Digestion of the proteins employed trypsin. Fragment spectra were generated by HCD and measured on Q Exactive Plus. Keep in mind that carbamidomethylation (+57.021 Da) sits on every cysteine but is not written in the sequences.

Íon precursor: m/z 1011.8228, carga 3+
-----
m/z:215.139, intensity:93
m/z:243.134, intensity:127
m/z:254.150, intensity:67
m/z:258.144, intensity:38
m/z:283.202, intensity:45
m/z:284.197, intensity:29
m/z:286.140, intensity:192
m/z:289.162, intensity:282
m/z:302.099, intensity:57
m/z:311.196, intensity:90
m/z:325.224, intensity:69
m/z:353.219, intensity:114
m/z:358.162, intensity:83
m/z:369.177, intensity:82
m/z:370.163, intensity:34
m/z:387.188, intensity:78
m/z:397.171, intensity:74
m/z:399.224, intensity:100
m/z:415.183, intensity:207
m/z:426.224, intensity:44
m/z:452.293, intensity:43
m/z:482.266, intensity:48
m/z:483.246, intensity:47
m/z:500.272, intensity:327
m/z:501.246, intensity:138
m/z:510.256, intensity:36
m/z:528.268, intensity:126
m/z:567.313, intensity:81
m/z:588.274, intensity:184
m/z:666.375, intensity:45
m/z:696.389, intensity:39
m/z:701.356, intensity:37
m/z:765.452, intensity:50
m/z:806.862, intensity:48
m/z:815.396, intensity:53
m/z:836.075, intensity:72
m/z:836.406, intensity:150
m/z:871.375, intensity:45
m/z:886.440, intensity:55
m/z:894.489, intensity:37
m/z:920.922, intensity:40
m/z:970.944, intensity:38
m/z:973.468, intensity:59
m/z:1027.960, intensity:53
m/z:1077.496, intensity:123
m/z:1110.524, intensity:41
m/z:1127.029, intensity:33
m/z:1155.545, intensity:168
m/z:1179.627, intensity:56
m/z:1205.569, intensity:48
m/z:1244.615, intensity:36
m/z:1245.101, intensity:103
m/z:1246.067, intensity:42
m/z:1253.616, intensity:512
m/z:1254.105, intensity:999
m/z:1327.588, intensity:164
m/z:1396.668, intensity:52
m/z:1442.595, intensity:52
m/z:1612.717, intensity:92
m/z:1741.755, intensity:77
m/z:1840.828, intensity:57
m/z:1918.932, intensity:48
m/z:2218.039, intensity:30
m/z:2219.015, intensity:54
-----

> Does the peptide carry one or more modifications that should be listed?
Nope.

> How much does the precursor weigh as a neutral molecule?
M = (m/z − 1.00728) × 3 = 3032.447 Da.

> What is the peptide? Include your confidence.
- LEDGLPVGVVDVVEGLDGCHSANISPDNR: 99%

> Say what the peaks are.
m/z 215.139: a2
m/z 243.134: b2
m/z 254.150: int(PVG)
m/z 286.140: int(DGL)
m/z 289.162: y2
m/z 302.099: int(EDG)
m/z 353.219: int(PVGV)
m/z 358.162: b3
m/z 387.188: a4
m/z 397.171: b4-H2O
m/z 399.224: int(VEGL)
m/z 415.183: b4
m/z 500.272: a5
m/z 501.246: y4
m/z 510.256: b5-H2O
m/z 528.268: b5
m/z 567.313: int(PVGVVD)
m/z 588.274: y5
m/z 701.356: y6
m/z 806.862: y15++
m/z 815.396: y7
m/z 871.375: y16++
m/z 886.440: y8
m/z 920.922: y17++
m/z 973.468: y9
m/z 1027.960: y19++
m/z 1077.496: y20++
m/z 1110.524: y10
m/z 1127.029: y21++
m/z 1155.545: y22++
m/z 1244.615: y24-H2O++
m/z 1245.101: y24-NH3++
m/z 1253.616: y24++
m/z 1327.588: y12
m/z 1442.595: y13
m/z 1612.717: y15
m/z 1741.755: y16
m/z 1840.828: y17

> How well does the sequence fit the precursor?
Error in ppm: -1.4 (calculated m/z 1011.8243).

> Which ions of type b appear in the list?
b2, b3, b4 and b5.